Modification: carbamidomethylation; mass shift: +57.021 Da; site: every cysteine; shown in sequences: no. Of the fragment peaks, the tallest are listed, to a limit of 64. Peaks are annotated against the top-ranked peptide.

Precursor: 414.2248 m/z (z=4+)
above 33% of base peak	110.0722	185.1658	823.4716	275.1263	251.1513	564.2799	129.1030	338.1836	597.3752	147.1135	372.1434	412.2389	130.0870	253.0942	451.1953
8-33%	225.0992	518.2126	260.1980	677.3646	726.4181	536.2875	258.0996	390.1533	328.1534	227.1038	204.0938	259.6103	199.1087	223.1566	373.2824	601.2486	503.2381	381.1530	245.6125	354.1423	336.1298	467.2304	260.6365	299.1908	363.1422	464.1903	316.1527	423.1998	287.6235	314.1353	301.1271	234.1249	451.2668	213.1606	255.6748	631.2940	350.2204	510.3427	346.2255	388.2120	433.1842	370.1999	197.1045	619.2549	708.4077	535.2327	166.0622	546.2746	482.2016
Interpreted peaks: 147.1135 = y1 +K | 260.1980 = y2 +L | 373.2824 = y3 +I | 510.3427 = y4 +H | 255.6748 = y4++ | 597.3752 = y5 +S | 299.1908 = y5++ | 726.4181 = y6 +E | 823.4716 = y7 +P | 412.2389 = y7++ | 213.1606 = b2 +VL | 350.2204 = b3 +H | 129.1030 = y1-H2O | 130.0870 = y1-NH3 | 708.4077 = y6-H2O | 185.1658 = a2 | 314.1353 = int(PES) | 328.1534 = int(TPE) | 336.1298 = int(ESH-H2O) | 338.1836 = int(SHI) | 354.1423 = int(ESH) | 381.1530 = int(HDQ) | 388.2120 = int(LHH) | 390.1533 = int(HHD) | 451.1953 = int(PESH) | 451.2668 = int(SHIL) | 467.2304 = int(ESHI) | 482.2016 = int(HDQT) | 503.2381 = int(LHHD) | 518.2126 = int(HHDQ) | 564.2799 = int(PESHI) | 677.3646 = int(PESHIL) | 110.0722 = H immonium
Shortlist:
1. VLHHDQTPESHILK: 0.99
Modified residues: none; Formula: C73H116N22O22; Matched intensity: 61%; Bonds covered: 9 of 13; Protein: Stabilizer of axonemal microtubules 5 (SAXO5, Q8NA69); Position in protein: 302-315; Protein's organism: Homo sapiens

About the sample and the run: The analysed material came from Homo sapiens. Fragmentation: HCD.